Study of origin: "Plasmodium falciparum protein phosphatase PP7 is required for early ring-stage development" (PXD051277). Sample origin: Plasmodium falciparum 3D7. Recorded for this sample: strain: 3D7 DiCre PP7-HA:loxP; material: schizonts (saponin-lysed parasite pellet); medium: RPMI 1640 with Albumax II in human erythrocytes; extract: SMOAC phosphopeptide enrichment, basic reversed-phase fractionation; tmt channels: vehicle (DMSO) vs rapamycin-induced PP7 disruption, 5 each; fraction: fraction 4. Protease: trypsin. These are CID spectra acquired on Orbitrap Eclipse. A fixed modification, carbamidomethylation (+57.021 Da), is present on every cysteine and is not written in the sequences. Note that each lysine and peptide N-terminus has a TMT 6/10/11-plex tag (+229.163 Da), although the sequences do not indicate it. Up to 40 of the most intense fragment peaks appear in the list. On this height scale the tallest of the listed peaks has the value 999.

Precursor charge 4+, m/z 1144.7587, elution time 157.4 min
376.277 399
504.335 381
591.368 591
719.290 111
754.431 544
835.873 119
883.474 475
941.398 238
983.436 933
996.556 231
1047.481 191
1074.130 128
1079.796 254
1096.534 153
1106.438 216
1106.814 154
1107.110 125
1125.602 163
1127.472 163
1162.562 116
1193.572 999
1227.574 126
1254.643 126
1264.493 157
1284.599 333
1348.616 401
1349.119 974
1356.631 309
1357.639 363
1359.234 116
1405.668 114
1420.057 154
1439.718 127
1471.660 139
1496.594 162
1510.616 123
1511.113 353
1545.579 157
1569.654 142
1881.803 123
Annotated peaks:
y1	376.277
y2	504.335
y3	591.368
y4	754.431
y5	883.474
y6	996.556
y7	1125.602
y8	1254.643
y10	1439.718
y20^2+	1348.616
b6	983.436
b8	1193.572
b9	1356.631
b10	1471.660
y16-17^2+	1096.534
y20^2+ isotope	1349.119
b9 isotope	1357.639
Shortlist: {"YVDM(ox)NDPIYDS(ph)EIEDENCFYTVVNAEEIEYSQK": 0.70, "YVDM(ox)NDPIYDSEIEDENCFYT(ph)VVNAEEIEYSQK": 0.15, "something unlisted": 0.15}
The peaks do not settle the modification site.
Source protein: MA3 domain-containing protein, putative (PF3D7_1457300, Q8IKQ7)
Species: Plasmodium falciparum
Neutral mass: 4575.006 Da